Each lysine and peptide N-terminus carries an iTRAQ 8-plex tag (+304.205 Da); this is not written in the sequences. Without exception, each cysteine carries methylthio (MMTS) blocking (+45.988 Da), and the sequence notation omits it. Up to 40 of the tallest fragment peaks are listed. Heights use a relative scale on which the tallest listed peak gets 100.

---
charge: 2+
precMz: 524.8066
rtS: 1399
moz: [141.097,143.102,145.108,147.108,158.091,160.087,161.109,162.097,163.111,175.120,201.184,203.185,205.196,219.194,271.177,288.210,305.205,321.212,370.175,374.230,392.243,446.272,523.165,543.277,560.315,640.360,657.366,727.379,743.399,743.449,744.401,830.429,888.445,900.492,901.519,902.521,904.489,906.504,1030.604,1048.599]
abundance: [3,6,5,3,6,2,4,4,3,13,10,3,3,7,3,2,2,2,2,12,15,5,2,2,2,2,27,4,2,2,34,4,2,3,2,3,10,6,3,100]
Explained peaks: 158.091 y1-NH3; 175.120 y1; 271.177 y2-NH3; 370.175 int. PNGT; 392.243 b1; 446.272 y4; 560.315 y5; 657.366 y6; 743.399 b5-H2O; 1048.599 prec
Possible peptides:
#1 SPNGTIR - probable
Molecular formula: C37[13C]7H77N14[15N]O14
Matched intensity: 53%
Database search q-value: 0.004
Measured neutral mass: 1047.599 Da
Order not fixed by the main ion series: G4-I6

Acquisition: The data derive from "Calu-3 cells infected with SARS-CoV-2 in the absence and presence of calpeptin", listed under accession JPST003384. The sample derives from Homo sapiens. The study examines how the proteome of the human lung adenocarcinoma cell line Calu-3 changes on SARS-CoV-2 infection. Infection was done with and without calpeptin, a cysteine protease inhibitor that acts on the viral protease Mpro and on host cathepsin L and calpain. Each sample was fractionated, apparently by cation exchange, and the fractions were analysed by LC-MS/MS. The sample: strain: Calu-3; material: cells. Proteins were cut into peptides with trypsin. Recorded on TripleTOF 5600.